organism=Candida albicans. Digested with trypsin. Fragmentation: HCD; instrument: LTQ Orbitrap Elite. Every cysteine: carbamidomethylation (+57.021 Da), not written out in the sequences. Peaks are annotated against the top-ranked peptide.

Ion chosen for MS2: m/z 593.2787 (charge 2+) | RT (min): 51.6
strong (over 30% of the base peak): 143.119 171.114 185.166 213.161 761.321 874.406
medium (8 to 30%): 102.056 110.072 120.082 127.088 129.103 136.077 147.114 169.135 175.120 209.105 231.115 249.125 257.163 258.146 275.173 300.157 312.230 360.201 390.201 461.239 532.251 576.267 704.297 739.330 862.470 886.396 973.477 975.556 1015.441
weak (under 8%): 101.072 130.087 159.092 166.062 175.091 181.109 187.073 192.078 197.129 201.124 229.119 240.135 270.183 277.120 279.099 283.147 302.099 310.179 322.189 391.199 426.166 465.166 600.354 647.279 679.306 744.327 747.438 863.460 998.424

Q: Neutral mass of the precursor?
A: Computed: 1184.543 Da. Method: (m/z − 1.00728) × 2.

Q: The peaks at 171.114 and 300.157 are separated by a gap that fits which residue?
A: Peak-to-peak difference 129.043; matches glutamate (E), residue mass 129.043.

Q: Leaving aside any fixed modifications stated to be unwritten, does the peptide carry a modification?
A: No modification to report.

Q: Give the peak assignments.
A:
immonium Q: 101.072
immonium E: 102.056
immonium F: 120.082
y1-18: 129.103
y1-17: 130.087
immonium Y: 136.077
a2: 143.119
y1: 147.114
b2: 171.114
y2-18: 257.163
y2-17: 258.146
y2: 275.173
b3: 300.157
int(DAD): 302.099
y3: 390.201
int(FYD): 426.166
y4: 461.239
int(YDAD): 465.166
y5: 576.267
y6: 739.330
y7: 886.396
y8-17: 998.424
y8: 1015.441

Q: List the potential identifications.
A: AVEFYDADQK - very strong
Probably mixed in: VLVLGGDGDNAR (2+, m/z 593.32): y1 175.120, b2 213.161, b3 312.230, y3 360.201, y5 532.251, y6 647.279, y7 704.297, y8 761.321, y9 874.406, y10 973.477